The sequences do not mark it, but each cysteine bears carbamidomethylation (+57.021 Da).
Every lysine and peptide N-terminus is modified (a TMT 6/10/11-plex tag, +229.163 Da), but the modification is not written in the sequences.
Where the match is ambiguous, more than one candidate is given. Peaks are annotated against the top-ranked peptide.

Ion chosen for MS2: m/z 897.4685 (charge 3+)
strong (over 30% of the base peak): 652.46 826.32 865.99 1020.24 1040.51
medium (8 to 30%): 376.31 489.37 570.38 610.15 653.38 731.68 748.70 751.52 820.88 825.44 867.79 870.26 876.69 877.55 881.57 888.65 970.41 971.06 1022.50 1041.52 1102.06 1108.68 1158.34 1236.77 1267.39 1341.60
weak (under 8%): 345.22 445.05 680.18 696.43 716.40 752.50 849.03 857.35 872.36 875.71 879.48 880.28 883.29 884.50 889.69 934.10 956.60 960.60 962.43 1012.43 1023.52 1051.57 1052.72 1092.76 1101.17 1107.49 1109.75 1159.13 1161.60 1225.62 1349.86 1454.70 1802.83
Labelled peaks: 376.31: y1 +K, 489.37: y2 +L, 652.46: y3 +Y, 751.52: y4 +V, 888.65: y5 +H, 1051.57: y6 +Y, 1108.68: y7 +G, 1236.77: y8 +Q, 1349.86: y9 +I, 826.32: y12 2+ +PGF, 345.22: b1 +D, 696.43: b4 +YST, 825.44: b5 +E, 1040.51: b7 +SQ, 1341.60: b10 +PGF, 1454.70: b11 +I, 820.88: b13 2+ +QG, 1802.83: b14 +Y, 970.41: b15 2+ +H, 1020.24: b16 2+ +V, 1158.34: b18 2+ +YL, 1022.50: b7-H2O, 653.38: y3 M+1, 752.50: y4 M+1, 889.69: y5 M+1, 1041.52: b7 M+1, 1109.75: y7 M+1
Best hit: DYSTESQPGFIQGYHVYLK (confidence 99%)
Modified residues: only the fixed ones | Theoretical neutral mass: 2689.3794 Da | Protein match: Oncostatin-M-specific receptor subunit beta (OSMR, Q99650) | Protein's organism: Homo sapiens | Precursor neutral mass: 2689.384 Da | Order taken from the database: Y2-T4, S6-Q7, P8-F10

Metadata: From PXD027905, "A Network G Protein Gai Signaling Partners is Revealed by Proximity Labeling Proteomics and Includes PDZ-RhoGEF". The sample material stems from Homo sapiens. The proteins had been digested by trypsin. The fragmentation method was CID, and the measurements were made on Orbitrap Fusion. Expect fragment mass errors of up to 0.5 m/z.